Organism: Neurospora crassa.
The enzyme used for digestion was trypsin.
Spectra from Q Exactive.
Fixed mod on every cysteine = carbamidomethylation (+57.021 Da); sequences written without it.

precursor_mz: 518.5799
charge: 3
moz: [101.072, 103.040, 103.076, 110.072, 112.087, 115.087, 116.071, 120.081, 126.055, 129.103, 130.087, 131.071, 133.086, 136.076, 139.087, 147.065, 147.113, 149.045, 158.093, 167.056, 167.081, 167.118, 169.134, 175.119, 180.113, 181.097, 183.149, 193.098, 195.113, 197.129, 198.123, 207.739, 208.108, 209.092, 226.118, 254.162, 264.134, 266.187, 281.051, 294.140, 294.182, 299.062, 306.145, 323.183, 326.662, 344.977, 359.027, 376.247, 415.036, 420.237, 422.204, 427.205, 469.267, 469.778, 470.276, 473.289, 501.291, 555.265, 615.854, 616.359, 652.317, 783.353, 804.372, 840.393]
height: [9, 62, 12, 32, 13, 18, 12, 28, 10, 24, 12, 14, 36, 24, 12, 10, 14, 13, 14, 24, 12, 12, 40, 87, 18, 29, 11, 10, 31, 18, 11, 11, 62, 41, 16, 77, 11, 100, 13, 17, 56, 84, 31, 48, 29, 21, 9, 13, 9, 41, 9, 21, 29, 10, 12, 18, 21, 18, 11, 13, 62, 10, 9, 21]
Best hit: RPS(+79.97)PPVSTPQHDR (99%)
Modified residues: phosphorylation on S3
Chemical formula: C62H101N22O23P
Monoisotopic mass: 1552.7148 Da
Precursor error: +2.0 ppm
Intensity explained: 34%
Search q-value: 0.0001
Source protein: Uncharacterized protein (NCU02526, Q7SHT7)
Protein positions: 173-185
Observed mass: 1552.718 Da
Residues whose order the peaks leave open: R1-P2, S3-V6, S7-T8, H11-D12
Peak identities: 175.12 is y_1; 254.16 is b_2; 652.32 is y_5; 294.18 is internal PPV; 323.18 is b_3-H3PO4; 420.24 is b_4-H3PO4; 110.07 is imm(H); 326.66 is y_5++; 840.39 is y_7; 427.21 is y_3; 555.27 is y_4; 158.09 is y_1-NH3; 112.09 is imm(R-NH3); 616.36 is b_6-H3PO4; 783.35 is b_7-H2O; 101.07 is imm(Q)